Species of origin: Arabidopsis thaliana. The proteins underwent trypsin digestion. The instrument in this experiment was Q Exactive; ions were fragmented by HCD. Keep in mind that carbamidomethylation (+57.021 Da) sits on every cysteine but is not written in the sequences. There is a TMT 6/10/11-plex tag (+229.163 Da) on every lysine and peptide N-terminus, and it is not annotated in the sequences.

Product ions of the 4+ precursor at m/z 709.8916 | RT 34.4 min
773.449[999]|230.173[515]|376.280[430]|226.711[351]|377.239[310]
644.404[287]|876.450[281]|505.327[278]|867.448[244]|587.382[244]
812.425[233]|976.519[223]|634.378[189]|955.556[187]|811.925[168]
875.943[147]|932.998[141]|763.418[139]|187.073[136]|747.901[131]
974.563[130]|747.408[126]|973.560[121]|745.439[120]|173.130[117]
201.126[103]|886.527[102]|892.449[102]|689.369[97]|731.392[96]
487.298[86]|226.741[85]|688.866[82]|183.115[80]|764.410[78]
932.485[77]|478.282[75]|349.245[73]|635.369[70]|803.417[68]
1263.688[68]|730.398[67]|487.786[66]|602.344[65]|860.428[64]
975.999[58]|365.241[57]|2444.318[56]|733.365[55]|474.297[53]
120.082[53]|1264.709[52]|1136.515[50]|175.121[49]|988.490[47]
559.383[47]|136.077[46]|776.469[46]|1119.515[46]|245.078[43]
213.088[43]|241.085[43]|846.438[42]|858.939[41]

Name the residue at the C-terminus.
K, lysine.

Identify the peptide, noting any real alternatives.
FPLGEISLQEKDEEEEEK (99%)

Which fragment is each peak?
{"y1 +K": 376.28, "y2 +E": 505.33, "y3 +E": 634.38, "y4 +E": 763.42, "y5 +E": 892.45, "y7 +DE": 1136.52, "y8++ +K": 747.41, "y9++ +E": 811.93, "y10++ +Q": 875.94, "y11++ +L": 932.49, "y12++ +S": 976.00, "b1 +F": 377.24, "b2 +P": 474.30, "b3 +L": 587.38, "b4 +G": 644.40, "b5 +E": 773.45, "b6 +I": 886.53, "b7 +S": 973.56, "y2-H2O": 487.30, "y7-NH3": 1119.52, "y9-NH3++": 803.42, "y10-NH3++": 867.45, "b7-H2O": 955.56, "b17-NH3": 2444.32, "a1": 349.25, "a3": 559.38, "int. IS-CO": 173.13, "int. IS-H2O": 183.12, "int. GE": 187.07, "int. IS": 201.13, "int. DE": 245.08, "int. EKD": 602.34, "int. QEKD": 730.40, "int. EKDE": 731.39, "Imm-F": 120.08, "tag ion": 230.17, "y8++ iso1": 747.90, "y4 iso1": 764.41, "y9++ iso1": 812.43, "y10++ iso1": 876.45, "y11++ iso1": 933.00, "b7 iso1": 974.56}